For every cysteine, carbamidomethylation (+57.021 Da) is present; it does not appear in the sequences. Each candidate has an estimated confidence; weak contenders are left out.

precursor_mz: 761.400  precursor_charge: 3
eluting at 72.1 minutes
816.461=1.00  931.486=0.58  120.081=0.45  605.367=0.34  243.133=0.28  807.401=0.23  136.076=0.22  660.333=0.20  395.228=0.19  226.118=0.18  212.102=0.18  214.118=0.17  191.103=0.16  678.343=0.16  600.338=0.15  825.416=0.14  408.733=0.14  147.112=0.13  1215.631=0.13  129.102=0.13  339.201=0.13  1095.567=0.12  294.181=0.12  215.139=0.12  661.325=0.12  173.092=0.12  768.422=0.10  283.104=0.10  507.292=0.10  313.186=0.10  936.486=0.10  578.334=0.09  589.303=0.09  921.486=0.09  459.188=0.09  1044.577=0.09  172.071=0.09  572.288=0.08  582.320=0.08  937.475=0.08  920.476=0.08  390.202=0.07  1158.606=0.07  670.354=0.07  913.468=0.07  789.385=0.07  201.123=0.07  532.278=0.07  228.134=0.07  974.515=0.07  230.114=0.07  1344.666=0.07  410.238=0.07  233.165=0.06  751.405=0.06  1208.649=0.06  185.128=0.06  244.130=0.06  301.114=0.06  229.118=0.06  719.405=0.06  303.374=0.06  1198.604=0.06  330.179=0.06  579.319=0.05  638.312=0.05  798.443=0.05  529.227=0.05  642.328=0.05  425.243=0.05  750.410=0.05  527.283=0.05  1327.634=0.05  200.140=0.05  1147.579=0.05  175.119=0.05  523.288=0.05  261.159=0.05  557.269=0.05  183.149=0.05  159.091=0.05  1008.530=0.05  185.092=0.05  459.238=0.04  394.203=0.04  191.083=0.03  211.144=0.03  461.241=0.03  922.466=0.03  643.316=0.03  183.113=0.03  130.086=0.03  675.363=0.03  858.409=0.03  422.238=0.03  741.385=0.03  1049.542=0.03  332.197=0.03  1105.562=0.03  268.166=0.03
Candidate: QTYTLAFIEGNLDPNPITFK
Confidence: 0.90
Close rivals: none close
Formula: C106H160N24O32 | Calculated monoisotopic mass: 2281.1630 Da | Matched intensity: 67% | Residues whose order the peaks leave open: Q1-T2, Y3-A6, P16-I17
Interpreted peaks: 120.081 is imm F, 129.102 is y1-18, 130.086 is y1-17, 136.076 is imm Y, 147.112 is y1, 172.071 is internal GN, 183.149 is internal PI-28, 185.128 is internal LA, 200.140 is internal NL-28, 201.123 is internal LD-28, 211.144 is internal PI, 212.102 is b2-18, 215.139 is internal TL, 228.134 is internal NL, 229.118 is internal LD, 230.114 is b2, 233.165 is internal FI-28, 243.133 is internal IE, 261.159 is internal FI, 283.104 is internal EGN-18, 294.181 is y2, 301.114 is internal EGN, 332.197 is internal LAF, 390.202 is internal FIE, 395.228 is y3, 408.733 is y7^2, 422.238 is internal PNPI, 461.241 is internal AFIE, 523.288 is internal PNPIT, 589.303 is b5-18, 605.367 is y5, 660.333 is b6-18, 661.325 is b6-17, 670.354 is internal PNPITF, 678.343 is b6, 719.405 is y6, 798.443 is y7-18, 807.401 is b7-18, 816.461 is y7, 825.416 is b7, 913.468 is y8-18, 920.476 is b8-18, 921.486 is b8-18 M+1, 931.486 is y8, 936.486 is y17-18^2, 1044.577 is y9, 1049.542 is b9-18, 1158.606 is y10, 1198.604 is y11-17, 1215.631 is y11, 1327.634 is y12-17, 1344.666 is y12

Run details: Digested with trypsin. Ion dissociation was performed by HCD.